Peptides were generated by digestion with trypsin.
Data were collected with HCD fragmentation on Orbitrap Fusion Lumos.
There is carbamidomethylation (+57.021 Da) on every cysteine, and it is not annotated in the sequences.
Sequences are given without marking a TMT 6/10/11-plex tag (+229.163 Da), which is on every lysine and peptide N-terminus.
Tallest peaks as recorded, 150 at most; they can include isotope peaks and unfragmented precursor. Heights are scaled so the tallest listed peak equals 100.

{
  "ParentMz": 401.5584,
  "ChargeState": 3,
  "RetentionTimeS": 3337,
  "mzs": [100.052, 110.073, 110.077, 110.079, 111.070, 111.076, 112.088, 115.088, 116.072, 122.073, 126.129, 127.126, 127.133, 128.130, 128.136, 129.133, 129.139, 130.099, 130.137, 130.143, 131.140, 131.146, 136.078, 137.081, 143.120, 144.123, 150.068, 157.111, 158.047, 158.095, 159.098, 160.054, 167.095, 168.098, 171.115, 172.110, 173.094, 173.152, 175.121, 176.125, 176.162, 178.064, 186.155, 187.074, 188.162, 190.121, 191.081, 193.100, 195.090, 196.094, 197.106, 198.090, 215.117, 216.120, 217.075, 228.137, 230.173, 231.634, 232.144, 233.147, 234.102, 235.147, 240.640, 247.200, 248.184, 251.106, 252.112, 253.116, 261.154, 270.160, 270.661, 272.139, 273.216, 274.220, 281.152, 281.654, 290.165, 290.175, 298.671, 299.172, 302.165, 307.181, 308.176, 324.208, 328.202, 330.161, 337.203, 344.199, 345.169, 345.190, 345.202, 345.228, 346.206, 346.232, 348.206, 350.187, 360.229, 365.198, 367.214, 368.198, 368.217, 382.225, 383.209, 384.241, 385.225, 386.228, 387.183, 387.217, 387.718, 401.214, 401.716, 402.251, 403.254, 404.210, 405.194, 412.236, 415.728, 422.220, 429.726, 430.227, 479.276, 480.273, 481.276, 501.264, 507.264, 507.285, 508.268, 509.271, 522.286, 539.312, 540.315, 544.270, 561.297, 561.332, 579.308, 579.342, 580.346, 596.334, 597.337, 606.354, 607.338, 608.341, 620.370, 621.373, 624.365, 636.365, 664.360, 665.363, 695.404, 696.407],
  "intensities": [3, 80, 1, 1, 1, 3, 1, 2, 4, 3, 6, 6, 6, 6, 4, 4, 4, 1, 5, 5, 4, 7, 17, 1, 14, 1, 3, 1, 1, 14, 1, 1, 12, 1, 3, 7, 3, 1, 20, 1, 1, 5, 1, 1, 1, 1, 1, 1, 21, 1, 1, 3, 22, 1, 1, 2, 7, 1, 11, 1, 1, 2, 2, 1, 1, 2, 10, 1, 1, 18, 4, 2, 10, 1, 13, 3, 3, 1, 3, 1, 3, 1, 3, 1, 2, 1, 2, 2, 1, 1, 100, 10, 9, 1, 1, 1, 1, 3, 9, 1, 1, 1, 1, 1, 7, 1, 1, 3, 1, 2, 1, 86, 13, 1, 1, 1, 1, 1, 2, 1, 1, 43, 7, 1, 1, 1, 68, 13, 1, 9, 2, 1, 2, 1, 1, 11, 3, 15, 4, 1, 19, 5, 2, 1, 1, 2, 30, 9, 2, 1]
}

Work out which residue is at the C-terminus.
Residue: arginine (R).

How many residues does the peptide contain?
9 residues long.

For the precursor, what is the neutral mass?
The calculation (m/z − 1.00728) × 3 returns 1201.653 Da.

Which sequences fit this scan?
DYVGHGIGR
Posterior probability: 0.99

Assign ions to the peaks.
110.073 [imm(H)], 112.088 [imm(R-NH3)], 126.129 [reporter ion], 127.126 [reporter ion], 127.133 [reporter ion], 128.130 [reporter ion], 128.136 [reporter ion], 129.133 [reporter ion], 129.139 [reporter ion], 130.137 [reporter ion], 130.143 [reporter ion], 131.140 [reporter ion], 131.146 [reporter ion], 136.078 [imm(Y)], 137.081 [imm(Y) M+1], 143.120 [internal-GI-CO], 144.123 [internal-GI-CO M+1], 157.111 [y(1)-H2O], 158.095 [y(1)-NH3], 159.098 [y(1)-NH3 M+1], 167.095 [internal-GH-CO], 168.098 [internal-GH-CO M+1], 171.115 [internal-GI], 175.121 [y(1)], 176.125 [y(1) M+1], 195.090 [internal-GH], 196.094 [internal-GH M+1], 215.117 [y(2)-NH3], 216.120 [y(2)-NH3 M+1], 228.137 [internal-GIG], 230.173 [tag ion], 232.144 [y(2)], 233.147 [y(2) M+1], 252.112 [internal-GHG], 253.116 [internal-GHG M+1], 270.160 [y(5)++], 270.661 [y(5)++ M+1], 298.671 [y(6)++], 299.172 [y(6)++ M+1], 308.176 [internal-HGI], 328.202 [y(3)-NH3], 345.202 [b(1)], 345.228 [y(3)], 346.206 [b(1) M+1], 346.232 [y(3) M+1], 348.206 [y(7)++], 365.198 [internal-GHGI], 384.241 [y(4)-H2O], 385.225 [y(4)-NH3], 386.228 [y(4)-NH3 M+1], 429.726 [b(6)++], 430.227 [b(6)++ M+1], 480.273 [a(2)], 481.276 [a(2) M+1], 508.268 [b(2)], 509.271 [b(2) M+1], 522.286 [y(5)-NH3], 539.312 [y(5)], 540.315 [y(5) M+1], 579.308 [y(6)-NH3], 579.342 [a(3)], 580.346 [a(3) M+1], 596.334 [y(6)], 597.337 [y(6) M+1], 607.338 [b(3)], 608.341 [b(3) M+1], 636.365 [a(4)], 664.360 [b(4)], 665.363 [b(4) M+1], 695.404 [y(7)], 696.407 [y(7) M+1]

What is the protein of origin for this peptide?
Methionine aminopeptidase (map, B8G1Y8), residues 164 to 172.

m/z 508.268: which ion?
The peak at m/z 508.268 comes from b(2), that is, the first 2 residues (DY), charge 1+.

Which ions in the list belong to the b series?
b1, b2, b3, b4 and b6.

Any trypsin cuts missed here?
Zero.